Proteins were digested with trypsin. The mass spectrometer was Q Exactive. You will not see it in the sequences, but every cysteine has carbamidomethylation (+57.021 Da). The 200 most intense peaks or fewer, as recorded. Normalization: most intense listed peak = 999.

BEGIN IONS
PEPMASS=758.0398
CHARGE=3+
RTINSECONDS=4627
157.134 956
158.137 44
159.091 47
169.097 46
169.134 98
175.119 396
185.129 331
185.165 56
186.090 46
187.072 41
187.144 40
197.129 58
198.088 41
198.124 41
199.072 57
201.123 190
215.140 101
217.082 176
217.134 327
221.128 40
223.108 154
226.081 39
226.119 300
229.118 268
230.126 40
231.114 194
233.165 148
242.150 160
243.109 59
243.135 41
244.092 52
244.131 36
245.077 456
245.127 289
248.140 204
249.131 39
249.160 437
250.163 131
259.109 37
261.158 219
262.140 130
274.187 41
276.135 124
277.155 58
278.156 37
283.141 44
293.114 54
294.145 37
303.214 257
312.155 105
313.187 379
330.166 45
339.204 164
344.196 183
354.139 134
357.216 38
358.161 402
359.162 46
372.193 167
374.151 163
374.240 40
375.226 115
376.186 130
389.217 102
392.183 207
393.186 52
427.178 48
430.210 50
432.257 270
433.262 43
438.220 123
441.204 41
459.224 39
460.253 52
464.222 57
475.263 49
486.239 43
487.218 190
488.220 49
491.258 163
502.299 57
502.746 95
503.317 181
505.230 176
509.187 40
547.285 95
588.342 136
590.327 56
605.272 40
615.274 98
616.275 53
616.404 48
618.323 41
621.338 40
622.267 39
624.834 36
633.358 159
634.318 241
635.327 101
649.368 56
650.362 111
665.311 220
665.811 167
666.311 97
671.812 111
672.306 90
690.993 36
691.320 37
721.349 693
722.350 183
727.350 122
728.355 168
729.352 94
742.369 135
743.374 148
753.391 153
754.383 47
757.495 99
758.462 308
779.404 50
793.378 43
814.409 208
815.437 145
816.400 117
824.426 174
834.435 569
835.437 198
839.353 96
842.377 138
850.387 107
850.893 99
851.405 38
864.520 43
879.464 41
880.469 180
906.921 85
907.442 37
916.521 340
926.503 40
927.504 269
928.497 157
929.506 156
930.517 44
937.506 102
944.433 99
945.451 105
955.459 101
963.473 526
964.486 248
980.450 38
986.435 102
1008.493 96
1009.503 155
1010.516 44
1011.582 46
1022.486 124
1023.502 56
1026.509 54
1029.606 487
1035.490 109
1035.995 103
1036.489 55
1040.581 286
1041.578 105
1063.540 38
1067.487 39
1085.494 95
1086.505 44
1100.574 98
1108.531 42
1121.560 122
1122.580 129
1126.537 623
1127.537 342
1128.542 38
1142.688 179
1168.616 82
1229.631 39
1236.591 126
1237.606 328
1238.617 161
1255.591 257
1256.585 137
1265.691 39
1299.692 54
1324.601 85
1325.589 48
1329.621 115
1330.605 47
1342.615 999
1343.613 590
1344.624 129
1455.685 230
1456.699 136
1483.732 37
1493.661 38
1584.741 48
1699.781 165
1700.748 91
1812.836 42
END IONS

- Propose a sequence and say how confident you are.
  1. AIQFLDEISEYELSSDEKR, confident, 99%

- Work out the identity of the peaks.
  175.119 y1, 303.214 y2, 432.257 y3, 547.285 y4, 634.318 y5, 721.349 y6, 834.435 y7, 963.473 y8, 1126.537 y9, 1255.591 y10, 1342.615 y11, 671.812 y11²⁺, 1455.685 y12, 728.355 y12²⁺, 1584.741 y13, 1699.781 y14, 850.387 y14²⁺, 1812.836 y15, 906.921 y15²⁺, 185.129 b2, 313.187 b3, 460.253 b4, 1108.531 y9-H2O, 1324.601 y11-H2O, 1035.490 y17-H2O²⁺, 157.134 a2, 312.155 EIS-H2O internal, 330.166 EIS internal, 358.161 LDE internal, 376.186 FLD internal, 389.217 IQF internal, 502.299 IQFL internal, 505.230 FLDE internal, 509.187 SEYE internal, 158.137 a2+i, 359.162 LDE internal+i, 433.262 y3+i, 635.327 y5+i, 722.350 y6+i, 835.437 y7+i, 850.893 y14²⁺+i, 1035.995 y17-H2O²⁺+i, 1036.489 y17-H2O²⁺+2i, 1127.537 y9+i, 1128.542 y9+2i, 1256.585 y10+i, 1343.613 y11+i, 1344.624 y11+2i, 1456.699 y12+i

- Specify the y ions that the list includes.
  y1, y2, y3, y4, y5, y6, y7, y8, y9, y10, y11, y12, y13, y14 and y15.

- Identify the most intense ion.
  m/z 1342.615 = y11; the last 11 residues (SEYELSSDEKR), charge 1+.

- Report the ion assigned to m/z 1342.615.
  m/z 1342.615 = y11; the last 11 residues (SEYELSSDEKR), charge 1+.